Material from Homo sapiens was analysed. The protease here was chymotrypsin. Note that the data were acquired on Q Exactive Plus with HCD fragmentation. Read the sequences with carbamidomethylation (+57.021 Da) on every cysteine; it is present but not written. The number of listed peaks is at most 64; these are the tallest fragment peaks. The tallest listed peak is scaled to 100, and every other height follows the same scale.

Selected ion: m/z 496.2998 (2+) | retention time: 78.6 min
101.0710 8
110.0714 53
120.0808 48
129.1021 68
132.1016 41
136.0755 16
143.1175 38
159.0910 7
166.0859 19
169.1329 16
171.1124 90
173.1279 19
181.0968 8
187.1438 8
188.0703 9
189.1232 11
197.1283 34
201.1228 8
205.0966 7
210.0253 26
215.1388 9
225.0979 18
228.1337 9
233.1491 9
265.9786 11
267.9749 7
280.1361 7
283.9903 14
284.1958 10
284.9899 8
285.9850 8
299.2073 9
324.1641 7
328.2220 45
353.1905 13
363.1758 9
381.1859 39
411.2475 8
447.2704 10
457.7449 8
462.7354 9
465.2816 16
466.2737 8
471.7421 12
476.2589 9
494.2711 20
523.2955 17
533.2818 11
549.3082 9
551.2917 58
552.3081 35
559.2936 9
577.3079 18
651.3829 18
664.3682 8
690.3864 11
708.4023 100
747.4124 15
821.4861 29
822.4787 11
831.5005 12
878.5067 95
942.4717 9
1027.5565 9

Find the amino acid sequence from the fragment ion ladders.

The neutral mass calculated from the precursor m/z 496.2998 and charge 2+ is 990.585 Da.

y ions read from the C-terminal end; the starting point is water plus a proton (19.018):
y1 132.1016: +113.0838 = L/I
y3 328.2220: +196.1204 = a gap that fits P + V (order open)
y4 465.2816: +137.0596 = H
y5 552.3081: +87.0265 = S
y6 651.3829: +99.0748 = V
y7 708.4023: +57.0194 = G
y8 821.4861: +113.0838 = L/I
y9 878.5067: +57.0206 = G
The gap from the last y ion to the whole peptide (MH+) is 113.09, which corresponds to L/I

b ions in order from the N-terminus, measured from a proton (1.007):
b2 171.1124: +170.1051 = a gap that fits A + V, or G + L/I (order open)
b3 284.1958: +113.0834 = L/I

Partial sequence: LGLGVSH(196.1204 Da)L. Read L as L or I.

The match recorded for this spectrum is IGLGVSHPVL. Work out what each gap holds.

196.1204: PV, 196.121 by calculation
Total: 990.586 Da calculated, 990.585 Da from the precursor.

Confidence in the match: 99%
Marked peaks:
imm H 110.0714
y1 132.1016
a2 143.1175
internal-PV-CO 169.1329
b2 171.1124
internal-PV 197.1283
internal-SH 225.0979
internal-GLG 228.1337
b3 284.1958
internal-VSH 324.1641
y3 328.2220
internal-GVSH 381.1859
y8^2 411.2475
y4-H2O 447.2704
y4 465.2816
y5 552.3081
y6 651.3829
y7-H2O 690.3864
y7 708.4023
y8 821.4861
y9 878.5067